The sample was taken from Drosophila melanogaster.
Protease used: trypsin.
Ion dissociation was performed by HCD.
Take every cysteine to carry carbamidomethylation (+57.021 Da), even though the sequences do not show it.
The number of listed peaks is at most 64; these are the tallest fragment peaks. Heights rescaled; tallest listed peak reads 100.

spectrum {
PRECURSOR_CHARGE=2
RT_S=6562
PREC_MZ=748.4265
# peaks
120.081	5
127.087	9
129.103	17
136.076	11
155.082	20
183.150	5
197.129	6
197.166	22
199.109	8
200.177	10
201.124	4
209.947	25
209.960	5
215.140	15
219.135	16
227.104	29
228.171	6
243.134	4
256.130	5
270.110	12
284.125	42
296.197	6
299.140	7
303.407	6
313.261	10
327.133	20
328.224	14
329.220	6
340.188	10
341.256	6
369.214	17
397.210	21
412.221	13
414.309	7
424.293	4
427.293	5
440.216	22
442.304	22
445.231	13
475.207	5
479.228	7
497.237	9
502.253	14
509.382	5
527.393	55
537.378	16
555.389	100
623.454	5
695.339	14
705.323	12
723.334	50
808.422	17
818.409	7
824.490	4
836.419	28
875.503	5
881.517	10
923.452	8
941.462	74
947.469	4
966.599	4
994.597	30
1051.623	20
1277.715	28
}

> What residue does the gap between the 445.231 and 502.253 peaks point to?
gap=57.022; residue=glycine (G); residue mass=57.021

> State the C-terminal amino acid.
That is serine (S).

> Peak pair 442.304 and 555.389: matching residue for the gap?
Subtraction gives 113.085, which matches the residue mass of leucine or isoleucine (L/I) (113.084).

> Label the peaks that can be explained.
219.135 is y2 +IS, 445.231 is y4 +PE, 502.253 is y5 +G, 941.462 is y10, 228.171 is b2 +KV, 329.220 is b3 +T, 442.304 is b4 +L, 555.389 is b5 +I, 824.490 is b8 +PGD, 881.517 is b9 +G, 994.597 is b10 +I, 1051.623 is b11 +G, 1277.715 is b13 +PE, 201.124 is y2-H2O, 923.452 is y10-H2O, 424.293 is b4-H2O, 537.378 is b5-H2O, 200.177 is a2, 414.309 is a4, 527.393 is a5, 966.599 is a10, 270.110 is PGD internal, 284.125 is GPE internal, 327.133 is PGDG internal, 328.224 is TLI internal, 340.188 is PEI internal, 397.210 is IGPE internal, 427.293 is VTLI internal, 440.216 is PGDGI internal, 497.237 is PGDGIG internal

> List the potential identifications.
KVTLIPGDGIGPEIS (confidence 99%)

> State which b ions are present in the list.
b2, b3, b4, b5, b8, b9, b10, b11 and b13.

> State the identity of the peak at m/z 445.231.
m/z 445.231 is y4: the last 4 residues (PEIS), charge 1+.

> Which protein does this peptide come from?
Probable isocitrate dehydrogenase [NAD] subunit alpha, mitochondrial (Idh3a, Q9VWH4), residues 49 to 63.

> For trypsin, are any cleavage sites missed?
Yes, 1: after K1.